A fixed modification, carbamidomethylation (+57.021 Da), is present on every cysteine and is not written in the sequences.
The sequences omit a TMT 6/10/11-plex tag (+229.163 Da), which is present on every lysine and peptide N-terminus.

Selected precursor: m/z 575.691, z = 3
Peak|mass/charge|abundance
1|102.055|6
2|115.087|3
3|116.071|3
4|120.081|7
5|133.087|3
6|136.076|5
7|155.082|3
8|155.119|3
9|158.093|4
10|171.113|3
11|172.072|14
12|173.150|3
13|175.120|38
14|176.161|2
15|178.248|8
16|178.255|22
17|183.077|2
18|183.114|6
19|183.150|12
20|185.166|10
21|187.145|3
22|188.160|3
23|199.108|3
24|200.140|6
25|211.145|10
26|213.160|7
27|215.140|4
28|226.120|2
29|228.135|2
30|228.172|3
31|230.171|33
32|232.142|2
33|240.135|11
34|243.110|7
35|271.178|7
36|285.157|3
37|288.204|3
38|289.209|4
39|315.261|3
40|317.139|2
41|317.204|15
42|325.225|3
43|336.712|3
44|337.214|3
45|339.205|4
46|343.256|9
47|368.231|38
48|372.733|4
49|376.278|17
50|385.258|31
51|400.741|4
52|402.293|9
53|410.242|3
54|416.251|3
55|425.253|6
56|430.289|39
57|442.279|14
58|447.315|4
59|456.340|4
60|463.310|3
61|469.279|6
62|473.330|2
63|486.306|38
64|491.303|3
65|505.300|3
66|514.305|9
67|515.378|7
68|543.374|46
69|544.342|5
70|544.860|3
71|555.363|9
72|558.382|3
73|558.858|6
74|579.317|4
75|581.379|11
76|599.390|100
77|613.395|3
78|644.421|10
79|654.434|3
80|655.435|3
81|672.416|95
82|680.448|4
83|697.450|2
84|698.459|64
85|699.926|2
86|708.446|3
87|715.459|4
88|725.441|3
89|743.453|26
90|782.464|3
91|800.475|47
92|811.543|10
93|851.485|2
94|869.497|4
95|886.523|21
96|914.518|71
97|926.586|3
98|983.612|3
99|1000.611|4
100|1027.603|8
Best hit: SLLEAGNLVLTPLR 0.99
Mods: only the fixed ones
Formula: C75[13C]4H138N19[15N]O22
Theoretical neutral mass: 1724.0399 Da
Explained intensity: 77%
Cleavages seen: 13 of 13
Source protein: Cobalamin biosynthesis protein CobD (cobD, B8G243)
Position in protein: 102-115
Species: Desulfitobacterium hafniense
Measured neutral mass: 1724.051 Da
Stretches of unproven order: none
Fragment ions: 175.12: y1 +R, 288.20: y2 +L, 385.26: y3 +P, 486.31: y4 +T, 599.39: y5 +L, 698.46: y6 +V, 811.54: y7 +L, 317.20: b1 +S, 430.29: b2 +L, 543.37: b3 +L, 672.42: b4 +E, 743.45: b5 +A, 800.48: b6 +G, 914.52: b7 +N, 1027.60: b8 +L, 158.09: y1-NH3, 271.18: y2-NH3, 368.23: y3-NH3, 469.28: y4-NH3, 581.38: y5-H2O, 680.45: y6-H2O, 725.44: b5-H2O, 782.46: b6-H2O, 289.21: a1, 402.29: a2, 515.38: a3, 644.42: a4, 715.46: a5, 886.52: a7, 171.11: int. TP-CO, 172.07: int. GN, 183.15: int. PL-CO, 185.17: int. LV-CO, 187.15: int. LT-CO, 199.11: int. TP, 200.14: int. NL-CO, 211.15: int. PL, 213.16: int. LV, 215.14: int. LT, 228.14: int. NL, 243.11: int. AGN, 285.16: int. GNL, 102.06: E immonium, 230.17: whole tag

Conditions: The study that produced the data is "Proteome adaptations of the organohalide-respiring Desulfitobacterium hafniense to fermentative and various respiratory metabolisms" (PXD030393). The biological material was derived from Desulfitobacterium hafniense DCB-2. enzyme=trypsin. Peptides were fragmented with HCD and the spectra were recorded on Orbitrap Fusion Lumos.